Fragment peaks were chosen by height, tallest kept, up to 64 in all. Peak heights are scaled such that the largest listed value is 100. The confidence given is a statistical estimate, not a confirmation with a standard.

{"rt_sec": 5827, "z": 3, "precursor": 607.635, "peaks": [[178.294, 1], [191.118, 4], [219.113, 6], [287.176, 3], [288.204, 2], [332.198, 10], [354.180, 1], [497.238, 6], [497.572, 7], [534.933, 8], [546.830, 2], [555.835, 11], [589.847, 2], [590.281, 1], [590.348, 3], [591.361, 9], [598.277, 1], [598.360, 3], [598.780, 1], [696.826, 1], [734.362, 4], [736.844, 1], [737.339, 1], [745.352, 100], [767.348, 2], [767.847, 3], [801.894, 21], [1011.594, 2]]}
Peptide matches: {"AFIPAIDSFGFETDLR + a sodium ion in place of a proton (+21.982 Da) (site open)": "40%"}
Neutral mass: 1819.883 Da
Annotated peaks: 191.118: a2, 219.113: b2, 288.204: y2, 332.198: b3, 497.238: y13^3, 497.572: y13^3 iso1, 534.933: y14^3, 696.826: y12^2, 736.844: y13-17^2, 737.339: y13-17^2 iso1, 745.352: y13^2, 801.894: y14^2

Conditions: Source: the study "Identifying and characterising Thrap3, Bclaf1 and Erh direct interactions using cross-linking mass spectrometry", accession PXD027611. This one is from Mus musculus. Conditions of this sample: strain: mouse embryonic stem cells; material: nuclear extract; treatment: DSSO cross-linking; extract: anti-ARID1A immunoprecipitation, high-pH reversed-phase fractionated. Protease used: trypsin. MS2 spectra: CID, acquired on Orbitrap Fusion Lumos.